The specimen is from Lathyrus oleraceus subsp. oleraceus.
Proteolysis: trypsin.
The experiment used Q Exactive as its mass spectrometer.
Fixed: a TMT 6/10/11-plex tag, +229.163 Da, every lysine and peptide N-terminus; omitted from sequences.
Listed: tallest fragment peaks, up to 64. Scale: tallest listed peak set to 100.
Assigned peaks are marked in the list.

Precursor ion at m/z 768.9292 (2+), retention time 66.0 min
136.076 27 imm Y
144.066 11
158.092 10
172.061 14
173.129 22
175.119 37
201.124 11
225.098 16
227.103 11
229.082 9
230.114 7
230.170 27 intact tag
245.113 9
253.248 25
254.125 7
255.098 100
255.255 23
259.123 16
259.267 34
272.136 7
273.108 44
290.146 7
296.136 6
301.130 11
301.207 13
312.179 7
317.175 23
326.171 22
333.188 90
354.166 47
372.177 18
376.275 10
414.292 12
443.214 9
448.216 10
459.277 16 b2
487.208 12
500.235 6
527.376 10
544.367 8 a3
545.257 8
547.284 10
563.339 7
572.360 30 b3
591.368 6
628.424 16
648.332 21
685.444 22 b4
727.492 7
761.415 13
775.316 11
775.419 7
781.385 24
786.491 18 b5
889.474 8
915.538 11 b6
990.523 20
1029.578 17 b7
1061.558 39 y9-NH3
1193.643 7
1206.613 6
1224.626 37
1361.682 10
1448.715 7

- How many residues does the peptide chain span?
  11 residues long.

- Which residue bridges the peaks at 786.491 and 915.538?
  The interval measures 129.047 and matches glutamate (E), residue mass 129.043.

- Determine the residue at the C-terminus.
  That is valine (V).

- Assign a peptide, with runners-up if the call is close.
  TQLITENYQVV
Probability correct: 99%
Next best: n/a

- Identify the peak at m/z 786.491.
  Peak at m/z 786.491, assigned b5: the first 5 residues (TQLIT), charge 1+.

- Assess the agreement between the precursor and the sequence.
  The calculated m/z equals 768.9272; accordingly, the error equals +2.6 ppm.

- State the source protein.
  Coatomer subunit delta (KIW84_066192, A0A9D4WGA5, Pisum sativum), residues 529 to 539 (other genes whose proteins hold it: 1).